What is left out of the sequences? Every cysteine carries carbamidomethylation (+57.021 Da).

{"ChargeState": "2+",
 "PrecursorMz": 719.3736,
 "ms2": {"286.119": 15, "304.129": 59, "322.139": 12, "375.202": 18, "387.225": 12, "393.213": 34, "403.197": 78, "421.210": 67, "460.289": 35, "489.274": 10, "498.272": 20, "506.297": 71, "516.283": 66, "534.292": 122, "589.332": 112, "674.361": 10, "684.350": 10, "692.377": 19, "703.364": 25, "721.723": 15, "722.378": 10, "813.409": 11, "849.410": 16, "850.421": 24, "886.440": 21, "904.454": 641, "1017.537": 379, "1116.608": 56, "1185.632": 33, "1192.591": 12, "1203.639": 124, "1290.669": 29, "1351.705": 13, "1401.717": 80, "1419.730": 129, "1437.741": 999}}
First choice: FSSVLWEEK[hydroxyisobutyryl]AR (confidence 90%)
Monoisotopic mass: 1436.7300 Da
Matched intensity: 88%
Bond coverage: 8 of 10
From protein: Dehydrogenase/reductase SDR family member 4 (Dhrs4, Q99LB2)
Neutral mass: 1436.733 Da
Order not fixed by the main ion series: W6-E7, A10-R11
Fragment annotation:
304.129 → b3-H2O
322.139 → b3
387.225 → internal-SSVL
393.213 → a4
403.197 → b4-H2O
421.210 → b4
460.289 → y3
506.297 → a5
516.283 → b5-H2O
534.292 → b5
589.332 → y4
849.410 → b7
886.440 → y6-H2O
904.454 → y6
1017.537 → y7
1116.608 → y8
1185.632 → y9-H2O
1192.591 → b9
1203.639 → y9
1290.669 → y10
1437.741 → parent

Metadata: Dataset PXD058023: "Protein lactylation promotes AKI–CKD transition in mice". Sample origin: Mus musculus. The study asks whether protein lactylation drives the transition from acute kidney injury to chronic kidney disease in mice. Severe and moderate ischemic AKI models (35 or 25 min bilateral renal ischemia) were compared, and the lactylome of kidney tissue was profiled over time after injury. For digestion, trypsin was used. The instrument was timsTOF Pro. Fragments with a clear isotope pattern were recalculated as singly charged ions.